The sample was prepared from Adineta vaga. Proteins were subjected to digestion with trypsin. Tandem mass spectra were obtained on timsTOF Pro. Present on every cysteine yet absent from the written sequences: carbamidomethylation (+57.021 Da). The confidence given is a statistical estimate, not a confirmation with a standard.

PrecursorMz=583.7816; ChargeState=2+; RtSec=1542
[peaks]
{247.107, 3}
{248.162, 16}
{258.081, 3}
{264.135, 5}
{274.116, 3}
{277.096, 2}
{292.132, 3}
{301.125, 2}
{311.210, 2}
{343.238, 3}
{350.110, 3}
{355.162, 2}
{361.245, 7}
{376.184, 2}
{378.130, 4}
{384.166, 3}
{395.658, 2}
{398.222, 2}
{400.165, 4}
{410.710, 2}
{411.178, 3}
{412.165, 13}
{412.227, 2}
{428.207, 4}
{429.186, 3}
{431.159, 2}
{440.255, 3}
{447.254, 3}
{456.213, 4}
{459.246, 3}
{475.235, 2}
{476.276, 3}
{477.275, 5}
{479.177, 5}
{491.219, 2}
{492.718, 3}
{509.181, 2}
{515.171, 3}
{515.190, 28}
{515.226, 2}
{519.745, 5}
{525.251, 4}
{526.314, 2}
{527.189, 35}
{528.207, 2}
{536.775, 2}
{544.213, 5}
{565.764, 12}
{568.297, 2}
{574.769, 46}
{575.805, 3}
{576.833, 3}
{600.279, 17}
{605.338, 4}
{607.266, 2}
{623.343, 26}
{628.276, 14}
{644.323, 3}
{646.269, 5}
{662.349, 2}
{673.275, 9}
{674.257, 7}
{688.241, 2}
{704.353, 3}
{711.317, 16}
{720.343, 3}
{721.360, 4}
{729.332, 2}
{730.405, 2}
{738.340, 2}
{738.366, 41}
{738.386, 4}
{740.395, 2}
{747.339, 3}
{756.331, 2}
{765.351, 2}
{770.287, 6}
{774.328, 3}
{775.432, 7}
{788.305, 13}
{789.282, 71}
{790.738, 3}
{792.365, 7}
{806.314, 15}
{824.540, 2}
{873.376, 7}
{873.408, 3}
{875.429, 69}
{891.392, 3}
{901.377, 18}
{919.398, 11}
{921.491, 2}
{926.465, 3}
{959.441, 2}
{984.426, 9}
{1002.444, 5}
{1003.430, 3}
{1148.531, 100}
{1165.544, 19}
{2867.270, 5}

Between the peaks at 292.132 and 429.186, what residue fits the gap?
For a gap of 137.054, the match is histidine (H), with residue mass 137.059.

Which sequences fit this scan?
{"QYHDFDITK": "confident"}

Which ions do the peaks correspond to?
248.162: y2+, 361.245: y3+, 476.276: y4+, 623.343: y5+, 738.366: y6+, 875.429: y7+, 519.745: y8++, 292.132: b2+, 429.186: b3+, 544.213: b4+, 806.314: b6+, 919.398: b7+, 343.238: y3-H2O+, 459.246: y4-NH3+, 605.338: y5-H2O+, 720.343: y6-H2O+, 274.116: b2-H2O+, 411.178: b3-H2O+, 412.165: b3-NH3+, 527.189: b4-NH3+, 673.275: b5-H2O+, 674.257: b5-NH3+, 788.305: b6-H2O+, 789.282: b6-NH3+, 901.377: b7-H2O+, 1002.444: b8-H2O+, 1003.430: b8-NH3+, 264.135: a2+, 574.769: parent-H2O++, 378.130: internal-DFD, 400.165: internal-HDF, 491.219: internal-DFDI, 515.190: internal-HDFD

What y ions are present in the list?
y2, y3, y4, y5, y6, y7 and y8.

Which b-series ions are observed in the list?
b2, b3, b4, b6 and b7.